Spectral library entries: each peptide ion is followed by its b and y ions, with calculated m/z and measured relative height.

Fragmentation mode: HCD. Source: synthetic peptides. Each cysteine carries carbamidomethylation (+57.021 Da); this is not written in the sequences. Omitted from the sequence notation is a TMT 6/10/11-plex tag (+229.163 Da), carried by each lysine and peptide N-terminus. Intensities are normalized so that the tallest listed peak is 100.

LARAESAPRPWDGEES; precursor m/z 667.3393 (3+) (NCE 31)
106.050 (33) "y1"
235.092 (13) "y2"
285.700 (40) "b3++"
343.254 (7) "b1"
385.740 (100) "b5++"
429.256 (33) "b6++"
464.774 (33) "b7++"
591.351 (73) "b9++"
790.431 (27) "b12++"
818.941 (13) "b13++"
819.316 (40) "y7"
883.463 (53) "b14++"
947.984 (40) "b15++"
1072.469 (33) "y9"
1143.506 (13) "y10"
1230.539 (40) "y11"
1430.618 (7) "y13"

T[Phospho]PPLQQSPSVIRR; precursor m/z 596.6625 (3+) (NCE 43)
175.119 (100) "y1"
331.220 (42) "y2"
364.232 (25) "y6++"
407.748 (10) "y7++"
411.184 (59) "b1"
444.304 (6) "y3"
471.778 (4) "y8++"
508.237 (17) "b2"
535.807 (5) "y9++"
543.373 (4) "y4"
605.290 (3) "b3"
630.405 (6) "y5"
640.875 (31) "y11++"
689.402 (28) "y12++"
718.374 (15) "b4"
727.457 (24) "y6"
814.489 (10) "y7"
846.432 (4) "b5"
942.548 (6) "y8"
1070.607 (4) "y9"
1280.743 (6) "y11"

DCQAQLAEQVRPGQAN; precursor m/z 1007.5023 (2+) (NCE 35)
133.061 (2) "y1"
345.197 (100) "b1"
486.231 (40) "y5"
505.228 (37) "b2"
633.286 (60) "b3"
642.332 (17) "y6"
704.323 (43) "b4"
741.400 (9) "y7"
764.891 (37) "b11++"
832.382 (75) "b5"
841.928 (3) "b13++"
869.459 (25) "y8"
905.957 (12) "b14++"
941.476 (9) "b15++"
945.466 (42) "b6"
1016.503 (31) "b7"
1069.538 (34) "y10"
1145.546 (25) "b8"
1182.623 (23) "y11"
1273.604 (17) "b9"
1310.681 (17) "y12"
1372.673 (6) "b10"
1381.718 (23) "y13"
1509.777 (8) "y14"
1669.807 (20) "y15"

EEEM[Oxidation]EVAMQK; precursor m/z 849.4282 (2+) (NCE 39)
359.213 (82) "b1"
376.276 (100) "y1"
488.255 (78) "b2"
504.334 (70) "y2"
617.298 (97) "b3"
635.375 (68) "y3"
706.412 (90) "y4"
764.333 (6) "b4"
805.480 (42) "y5"
893.376 (21) "b5"
934.523 (32) "y6"
992.444 (12) "b6"
1063.482 (12) "b7"
1194.522 (6) "b8"

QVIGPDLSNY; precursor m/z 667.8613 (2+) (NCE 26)
182.081 (6) "y1"
296.124 (19) "y2"
358.229 (4) "b1"
457.297 (24) "b2"
570.381 (81) "b3"
627.403 (34) "b4"
708.320 (3) "y6"
765.341 (9) "y7"
839.482 (100) "b6"
878.425 (5) "y8"
952.567 (54) "b7"
1039.599 (51) "b8"
1153.641 (11) "b9"

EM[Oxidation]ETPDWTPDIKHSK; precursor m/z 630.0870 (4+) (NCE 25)
300.687 (1) "y3++"
357.574 (3) "y5+++"
376.276 (3) "y1"
428.268 (31) "y7+++"
461.950 (6) "y8+++"
463.308 (3) "y2"
479.316 (3) "y4++"
506.248 (2) "b2"
523.977 (8) "y9+++"
535.858 (5) "y5++"
593.371 (2) "y6++"
594.670 (24) "y11+++"
600.367 (3) "y3"
628.352 (3) "y12+++"
635.291 (5) "b3"
641.898 (100) "y7++"
685.680 (1) "b13+++"
692.422 (16) "y8++"
736.339 (23) "b4"
785.461 (7) "y9++"
842.975 (4) "y10++"
891.501 (14) "y11++"
948.418 (19) "b6"
1134.497 (5) "b7"
1235.545 (8) "b8"

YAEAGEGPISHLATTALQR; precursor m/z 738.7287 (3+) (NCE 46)
175.119 (58) "y1"
303.178 (11) "y2"
393.234 (45) "b1"
416.262 (5) "y3"
464.271 (45) "b2"
487.299 (11) "y4"
588.346 (12) "y5"
593.313 (100) "b3"
664.350 (56) "b4"
689.394 (17) "y6"
721.372 (71) "b5"
760.431 (62) "y7"
850.414 (53) "b6"
873.515 (36) "y8"
907.436 (94) "b7"
1010.574 (9) "y9"
1097.606 (9) "y10"
1117.573 (6) "b9"
1204.605 (5) "b10"

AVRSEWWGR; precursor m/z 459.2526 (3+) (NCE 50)
175.119 (78) "y1"
232.140 (38) "y2"
278.692 (18) "b3++"
301.207 (100) "b1"
322.208 (3) "b4++"
386.729 (10) "b5++"
400.276 (35) "b2"
418.220 (29) "y3"
604.299 (16) "y4"
733.342 (4) "y5"
772.451 (3) "b5"
820.374 (8) "y6"